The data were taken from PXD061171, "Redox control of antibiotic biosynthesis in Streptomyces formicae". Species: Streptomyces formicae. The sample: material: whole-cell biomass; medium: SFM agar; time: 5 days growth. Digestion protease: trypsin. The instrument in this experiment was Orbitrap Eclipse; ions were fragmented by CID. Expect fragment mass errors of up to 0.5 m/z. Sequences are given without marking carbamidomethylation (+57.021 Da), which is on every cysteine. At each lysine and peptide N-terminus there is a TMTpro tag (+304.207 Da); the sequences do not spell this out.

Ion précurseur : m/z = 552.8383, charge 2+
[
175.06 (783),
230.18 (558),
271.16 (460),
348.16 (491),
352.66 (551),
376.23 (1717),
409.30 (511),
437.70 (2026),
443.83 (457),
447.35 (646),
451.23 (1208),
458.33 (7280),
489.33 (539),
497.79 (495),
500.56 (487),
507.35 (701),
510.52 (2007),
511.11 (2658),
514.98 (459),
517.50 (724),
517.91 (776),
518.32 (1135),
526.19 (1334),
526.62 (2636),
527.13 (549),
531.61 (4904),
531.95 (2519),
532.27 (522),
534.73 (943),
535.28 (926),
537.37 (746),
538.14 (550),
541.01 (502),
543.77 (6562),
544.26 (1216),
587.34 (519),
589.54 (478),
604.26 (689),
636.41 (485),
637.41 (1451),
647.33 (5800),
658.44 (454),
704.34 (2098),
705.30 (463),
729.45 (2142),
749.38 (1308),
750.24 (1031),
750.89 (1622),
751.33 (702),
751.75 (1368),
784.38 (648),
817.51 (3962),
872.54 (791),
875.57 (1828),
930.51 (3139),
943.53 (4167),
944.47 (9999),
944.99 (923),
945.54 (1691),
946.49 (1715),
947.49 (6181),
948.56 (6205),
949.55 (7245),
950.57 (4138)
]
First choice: AAAEGLLR (very strong)
Calculated mass: 1103.6623 Da
Precursor error: -0.3 ppm
Explained intensity: 30%
Backbone bonds with an ion: 7 of 7
Species: Streptomyces formicae
Measured neutral mass: 1103.662 Da
Order not fixed by the main ion series: none
Labelled peaks: y(1) +R = 175.06, y(4) +GLL = 458.33, y(5) +E = 587.34, y(6) +A = 658.44, y(7) +A = 729.45, b(1) +A = 376.23, b(2) +A = 447.35, b(3) +A = 518.32, b(4) +E = 647.33, b(5) +G = 704.34, b(6) +L = 817.51, b(7) +L = 930.51, y(2)-NH3 = 271.16, a(1) = 348.16, prec-H2O²⁺ = 543.77, b(5) M+1 = 705.30